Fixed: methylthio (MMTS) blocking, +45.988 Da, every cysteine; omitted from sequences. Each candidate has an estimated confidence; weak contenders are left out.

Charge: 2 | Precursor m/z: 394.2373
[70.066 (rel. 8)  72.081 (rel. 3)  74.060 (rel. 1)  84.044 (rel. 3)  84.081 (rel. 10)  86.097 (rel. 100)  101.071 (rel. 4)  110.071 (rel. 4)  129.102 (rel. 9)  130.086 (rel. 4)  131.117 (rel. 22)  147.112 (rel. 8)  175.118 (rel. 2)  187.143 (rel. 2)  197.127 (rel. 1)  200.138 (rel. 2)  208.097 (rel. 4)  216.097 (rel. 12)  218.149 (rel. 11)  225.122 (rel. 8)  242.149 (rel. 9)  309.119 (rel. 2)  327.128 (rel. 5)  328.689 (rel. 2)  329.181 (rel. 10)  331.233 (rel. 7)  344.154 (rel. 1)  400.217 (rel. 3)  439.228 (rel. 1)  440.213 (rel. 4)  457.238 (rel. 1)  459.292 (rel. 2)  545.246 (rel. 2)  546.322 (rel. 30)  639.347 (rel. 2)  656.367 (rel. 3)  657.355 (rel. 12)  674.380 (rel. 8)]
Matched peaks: y1 147.112; y2 218.149; y3 331.233; y4 459.292; y5 546.322; y6 674.380; b2 242.149; b3 329.181; b4 457.238; y1-H2O 129.102; y1-NH3 130.086; y2-H2O 200.138; y6-H2O 656.367; y6-NH3 657.355; y6-H2O++ 328.689; b2-NH3 225.122; b4-H2O 439.228; b4-NH3 440.213; internal-QS 216.097; internal-QSQ 344.154; internal-SQLA 400.217; immonium Q-NH3 84.044; immonium K-NH3 84.081; immonium L/I 86.097; immonium Q 101.071
Best match: LQSQLAK (0.99)
Modifications: none | Calculated mass: 786.4600 Da | Explained intensity: 82% | Backbone bonds with an ion: 6 of 6 | From protein: Nascent polypeptide-associated complex subunit beta-1 (EGD1, Q02642) | Species: Saccharomyces cerevisiae | Neutral mass: 786.460 Da | Order not shown by the fragments: none

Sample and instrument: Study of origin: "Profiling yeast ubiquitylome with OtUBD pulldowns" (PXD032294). Sampled organism(s): Saccharomyces cerevisiae. Sample details: material: whole cell lysate, affinity pulldown eluate; medium: YPD; time: mid-exponential phase. Digestion: trypsin. Instrument for these spectra: Q Exactive.